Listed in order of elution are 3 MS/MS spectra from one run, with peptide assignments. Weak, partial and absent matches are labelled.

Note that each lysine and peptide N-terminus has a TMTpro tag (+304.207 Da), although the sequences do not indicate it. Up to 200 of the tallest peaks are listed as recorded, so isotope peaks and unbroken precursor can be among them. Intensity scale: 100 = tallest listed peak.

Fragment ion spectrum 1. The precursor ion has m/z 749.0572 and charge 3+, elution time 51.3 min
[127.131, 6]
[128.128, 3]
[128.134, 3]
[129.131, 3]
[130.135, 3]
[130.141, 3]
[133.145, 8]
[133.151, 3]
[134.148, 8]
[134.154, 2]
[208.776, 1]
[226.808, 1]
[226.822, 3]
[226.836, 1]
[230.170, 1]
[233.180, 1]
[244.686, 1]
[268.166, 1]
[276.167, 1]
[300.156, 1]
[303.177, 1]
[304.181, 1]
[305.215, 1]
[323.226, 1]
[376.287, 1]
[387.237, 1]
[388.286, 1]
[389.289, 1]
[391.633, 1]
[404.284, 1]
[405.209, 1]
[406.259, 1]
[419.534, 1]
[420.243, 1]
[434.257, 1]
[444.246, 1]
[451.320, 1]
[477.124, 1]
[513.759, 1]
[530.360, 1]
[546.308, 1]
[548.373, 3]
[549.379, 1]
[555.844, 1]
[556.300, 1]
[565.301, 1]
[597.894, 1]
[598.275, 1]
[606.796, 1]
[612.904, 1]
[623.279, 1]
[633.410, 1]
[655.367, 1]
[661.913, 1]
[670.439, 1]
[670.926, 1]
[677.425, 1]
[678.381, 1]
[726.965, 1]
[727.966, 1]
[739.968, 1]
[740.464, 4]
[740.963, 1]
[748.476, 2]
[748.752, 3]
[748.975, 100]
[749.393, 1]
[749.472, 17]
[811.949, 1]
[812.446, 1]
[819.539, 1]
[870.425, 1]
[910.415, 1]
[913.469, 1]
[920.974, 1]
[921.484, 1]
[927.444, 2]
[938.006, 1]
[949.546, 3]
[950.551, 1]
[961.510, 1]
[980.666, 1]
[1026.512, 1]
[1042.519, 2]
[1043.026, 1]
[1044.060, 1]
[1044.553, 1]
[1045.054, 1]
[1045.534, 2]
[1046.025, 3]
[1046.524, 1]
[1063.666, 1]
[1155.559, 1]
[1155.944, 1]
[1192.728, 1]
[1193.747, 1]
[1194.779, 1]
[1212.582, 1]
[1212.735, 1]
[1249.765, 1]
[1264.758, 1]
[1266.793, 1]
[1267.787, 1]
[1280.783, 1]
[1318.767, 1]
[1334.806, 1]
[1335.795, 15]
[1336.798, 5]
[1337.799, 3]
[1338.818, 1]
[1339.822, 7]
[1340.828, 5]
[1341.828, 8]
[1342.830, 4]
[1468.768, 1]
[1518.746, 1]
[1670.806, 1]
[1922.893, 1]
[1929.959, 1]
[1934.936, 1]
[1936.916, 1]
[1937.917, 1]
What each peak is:
ion	m/z
reporter ion	133.145
reporter ion	134.148
reporter ion	127.131
reporter ion	128.128
reporter ion	133.151
reporter ion	129.131
reporter ion	130.135
reporter ion	130.141
reporter ion	128.134
reporter ion	134.154
y4	623.279
intact tag	305.215
b9^2+	811.949
b1	420.243
y2	276.167
b6^2+	655.367
y3	405.209
y12^2+	913.469
b9^2+ isotope	812.446
Matches: {"DQAEKEVVDW(diox)ETR": "40%"}

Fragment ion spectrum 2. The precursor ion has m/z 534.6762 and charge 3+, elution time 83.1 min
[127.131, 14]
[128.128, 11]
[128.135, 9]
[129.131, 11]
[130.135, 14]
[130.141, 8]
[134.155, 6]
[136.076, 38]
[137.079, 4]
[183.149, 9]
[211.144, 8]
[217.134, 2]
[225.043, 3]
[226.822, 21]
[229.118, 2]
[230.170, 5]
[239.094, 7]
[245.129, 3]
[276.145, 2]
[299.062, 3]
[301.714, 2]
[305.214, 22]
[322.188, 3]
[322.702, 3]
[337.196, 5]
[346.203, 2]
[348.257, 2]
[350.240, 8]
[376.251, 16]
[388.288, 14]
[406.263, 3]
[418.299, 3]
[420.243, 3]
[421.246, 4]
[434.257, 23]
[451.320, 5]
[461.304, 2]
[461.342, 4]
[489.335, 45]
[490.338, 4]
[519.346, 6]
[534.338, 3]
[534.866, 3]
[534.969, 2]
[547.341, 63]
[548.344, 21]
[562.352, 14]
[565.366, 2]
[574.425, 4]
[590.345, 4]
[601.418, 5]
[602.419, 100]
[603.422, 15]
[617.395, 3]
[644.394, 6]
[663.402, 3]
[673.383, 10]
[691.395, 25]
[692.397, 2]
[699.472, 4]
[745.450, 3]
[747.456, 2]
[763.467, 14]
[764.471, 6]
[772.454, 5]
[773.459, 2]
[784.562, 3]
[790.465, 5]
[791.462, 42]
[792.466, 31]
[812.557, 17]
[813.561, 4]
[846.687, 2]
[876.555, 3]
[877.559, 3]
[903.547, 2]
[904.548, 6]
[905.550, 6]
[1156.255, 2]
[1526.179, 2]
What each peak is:
ion	m/z
b3	602.419
b2	489.335
y3	691.395
intact tag	305.214
b5	812.557
b1	376.251
b3 isotope	603.422
y2	562.352
reporter ion	130.135
reporter ion	127.131
reporter ion	129.131
reporter ion	128.128
y3-18	673.383
reporter ion	128.135
LP-28 internal	183.149
LP internal	211.144
reporter ion	130.141
reporter ion	134.155
y3-18^2+	337.196
y1	451.320
y4-18	772.454
y4	790.465
b5 isotope	813.561
b2 isotope	490.338
a2	461.342
b4	699.472
a3	574.425
a5	784.562
y3^2+	346.203
y3 isotope	692.397
VE internal	229.118
y5	903.547
a1	348.257
y4-18 isotope	773.459
Matches: {"ALLPLVEE(-h2o)K": "80%", "ALLPLVE(-h2o)EK": "10%"}
The fragments leave the site open.

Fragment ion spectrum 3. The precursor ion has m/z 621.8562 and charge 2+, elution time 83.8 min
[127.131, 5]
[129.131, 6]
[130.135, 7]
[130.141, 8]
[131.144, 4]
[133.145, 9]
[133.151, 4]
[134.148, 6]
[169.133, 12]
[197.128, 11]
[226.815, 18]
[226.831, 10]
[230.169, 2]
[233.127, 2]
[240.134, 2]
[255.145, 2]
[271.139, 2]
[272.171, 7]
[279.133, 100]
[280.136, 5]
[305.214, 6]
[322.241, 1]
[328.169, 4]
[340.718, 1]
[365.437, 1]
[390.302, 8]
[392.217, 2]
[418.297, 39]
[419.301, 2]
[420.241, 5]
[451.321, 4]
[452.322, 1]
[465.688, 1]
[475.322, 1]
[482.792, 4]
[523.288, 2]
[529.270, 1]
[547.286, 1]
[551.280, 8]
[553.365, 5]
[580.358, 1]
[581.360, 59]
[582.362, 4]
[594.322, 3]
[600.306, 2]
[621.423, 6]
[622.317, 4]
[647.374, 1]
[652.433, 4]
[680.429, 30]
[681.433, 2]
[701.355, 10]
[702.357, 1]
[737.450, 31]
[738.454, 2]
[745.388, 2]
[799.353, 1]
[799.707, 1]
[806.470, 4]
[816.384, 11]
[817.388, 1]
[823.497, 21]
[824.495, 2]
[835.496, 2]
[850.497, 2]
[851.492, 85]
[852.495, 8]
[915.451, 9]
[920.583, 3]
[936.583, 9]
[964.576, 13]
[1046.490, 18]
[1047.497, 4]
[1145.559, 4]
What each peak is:
ion	m/z
y2	279.133
b5	851.492
b2	581.360
b1	418.297
b4	737.450
b3	680.429
a5	823.497
b6	964.576
a6	936.583
reporter ion	133.145
reporter ion	130.141
b5 isotope	852.495
a1	390.302
reporter ion	130.135
intact tag	305.214
reporter ion	134.148
reporter ion	129.131
y2 isotope	280.136
reporter ion	127.131
a2	553.365
reporter ion	133.151
a3	652.433
reporter ion	131.144
b2 isotope	582.362
y3	392.217
b4 isotope	738.454
VGN internal	271.139
a5 isotope	824.495
b1 isotope	419.301
b3 isotope	681.433
Matches: {"LYVGNLPY": "99%"}
Elemental formula: C54[13C]7H92N10[15N]2O15; Precursor error: -0.2 ppm; Protein: RNA-binding protein (rbp, Q6MQW4); Specificity: one end was not made by the enzyme

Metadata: The digest was prepared with trypsin. Measurements were performed with Orbitrap Fusion Lumos as the instrument.